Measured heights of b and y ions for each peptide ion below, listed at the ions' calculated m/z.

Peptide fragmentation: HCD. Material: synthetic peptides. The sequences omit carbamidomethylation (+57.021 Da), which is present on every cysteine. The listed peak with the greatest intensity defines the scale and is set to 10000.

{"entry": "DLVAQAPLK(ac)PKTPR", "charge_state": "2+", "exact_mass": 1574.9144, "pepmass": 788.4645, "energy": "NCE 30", "mz": [175.1190, 229.1183, 272.1717, 328.1867, 373.2194, 399.2238, 489.8084, 525.3269, 527.2824, 589.3562, 598.3671, 624.8748, 674.4090, 730.9510, 768.4727, 881.5567, 978.6095, 1049.6466, 1177.7052, 1248.7423, 1304.7573, 1347.8107], "height": [300, 3101, 500, 2700, 400, 1300, 2200, 1200, 600, 300, 2800, 2000, 1300, 200, 500, 400, 10000, 3899, 1899, 1801, 100, 100], "annotation": ["y1", "b2", "y2", "b3", "y3", "b4", "y8++", "y9++", "b5", "y10++", "y5", "y11++", "y12++", "y13++", "y6", "y7", "y8", "y9", "y10", "y11", "b12", "y12"]}

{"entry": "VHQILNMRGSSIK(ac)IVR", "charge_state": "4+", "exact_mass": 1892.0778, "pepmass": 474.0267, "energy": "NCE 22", "mz": [175.1190, 194.1394, 237.1346, 274.1874, 279.1921, 335.7342, 365.1932, 387.2714, 478.2773, 502.9452, 557.3770, 568.8033, 591.3613, 612.3193, 651.8692, 668.8613, 708.4112, 753.9141, 810.4561], "height": [800, 700, 1100, 2900, 3401, 400, 600, 9399, 900, 1000, 7300, 600, 100, 10000, 1200, 3201, 100, 1899, 100], "annotation": ["y1", "y3++", "b2", "y2", "y4++", "y5++", "b3", "y3", "b4", "b13+++", "y4", "b10++", "b5", "b11++", "y11++", "b12++", "y12++", "b13++", "b14++"]}

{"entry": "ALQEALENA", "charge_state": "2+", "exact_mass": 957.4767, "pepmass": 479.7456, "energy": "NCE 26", "mz": [185.1284, 204.0979, 313.1870, 333.1405, 442.2296, 446.2245, 513.2667, 626.3508, 755.3934, 774.3629], "height": [5400, 8799, 3799, 1500, 5200, 1100, 10000, 6201, 3799, 1100], "annotation": ["b2", "y2", "b3", "y3", "b4", "y4", "b5", "b6", "b7", "y7"]}

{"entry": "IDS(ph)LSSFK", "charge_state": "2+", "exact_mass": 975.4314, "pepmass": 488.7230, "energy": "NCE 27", "mz": [147.1128, 229.1183, 294.1812, 381.2133, 396.1166, 432.1810, 468.2453, 581.3293, 748.3277, 863.3546], "height": [2100, 4199, 1300, 1801, 700, 300, 4299, 2100, 4800, 10000], "annotation": ["y1", "b2", "y2", "y3", "b3", "y7++", "y4", "y5", "y6", "y7"]}

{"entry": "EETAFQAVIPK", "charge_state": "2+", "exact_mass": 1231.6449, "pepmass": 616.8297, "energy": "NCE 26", "mz": [147.1128, 244.1656, 259.0925, 357.2496, 360.1401, 401.7447, 431.1772, 456.3181, 487.7871, 527.3552, 578.2457, 655.4138, 777.3414, 802.4822, 873.5193, 974.5670, 989.4938], "height": [700, 10000, 2100, 3000, 500, 800, 400, 600, 400, 2500, 300, 3799, 300, 6499, 2300, 3899, 300], "annotation": ["y1", "y2", "b2", "y3", "b3", "y7++", "b4", "y4", "y9++", "y5", "b5", "y6", "b7", "y7", "y8", "y9", "b9"]}